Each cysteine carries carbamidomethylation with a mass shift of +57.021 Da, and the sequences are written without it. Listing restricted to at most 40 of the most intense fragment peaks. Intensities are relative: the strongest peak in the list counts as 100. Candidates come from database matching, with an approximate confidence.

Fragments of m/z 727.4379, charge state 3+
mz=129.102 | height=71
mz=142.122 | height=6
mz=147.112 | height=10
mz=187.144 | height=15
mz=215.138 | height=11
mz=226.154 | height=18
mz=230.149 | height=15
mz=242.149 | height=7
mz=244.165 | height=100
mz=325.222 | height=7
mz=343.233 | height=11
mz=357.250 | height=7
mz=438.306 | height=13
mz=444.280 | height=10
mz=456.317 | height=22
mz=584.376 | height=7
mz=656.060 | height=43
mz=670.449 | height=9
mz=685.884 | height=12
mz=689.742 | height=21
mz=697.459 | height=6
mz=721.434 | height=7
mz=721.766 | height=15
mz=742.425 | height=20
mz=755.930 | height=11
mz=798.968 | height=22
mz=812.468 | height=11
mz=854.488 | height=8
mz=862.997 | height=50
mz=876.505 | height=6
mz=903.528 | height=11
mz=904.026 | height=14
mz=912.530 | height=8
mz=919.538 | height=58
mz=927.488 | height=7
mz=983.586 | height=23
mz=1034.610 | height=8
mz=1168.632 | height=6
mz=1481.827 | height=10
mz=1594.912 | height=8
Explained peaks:
- 129.102: y1-H2O
- 147.112: y1
- 187.144: a2
- 215.138: b2
- 226.154: y2-H2O
- 230.149: internal TK
- 242.149: internal LQ
- 244.165: y2
- 325.222: b3-H2O
- 343.233: b3
- 357.250: y3
- 438.306: b4-H2O
- 444.280: y4
- 456.317: b4
- 584.376: b5
- 656.060: y17+++
- 670.449: y6
- 685.884: y12++
- 689.742: y18+++
- 697.459: b6
- 721.434: p-H2O+++
- 721.766: p-NH3+++
- 742.425: y13++
- 755.930: b13++
- 798.968: y14++
- 812.468: b14++
- 854.488: y15-NH3++
- 862.997: y15++
- 903.528: b16-H2O++
- 904.026: b16-H2O++ M+1
- 912.530: b16++
- 919.538: y16++
- 983.586: y17++
Proposed peptides:
1. LTKLQILSLRDNDLISLPK (confidence 99%)
PTMs: none
Error: -1.0 ppm
Matched intensity: 93%
Backbone bonds with an ion: 13 of 18
Precursor neutral mass: 2179.292 Da
Residues the ladder does not order: S8-D13

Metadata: The biological material was derived from Homo sapiens. Digestion protease: trypsin. The method of fragmentation was HCD.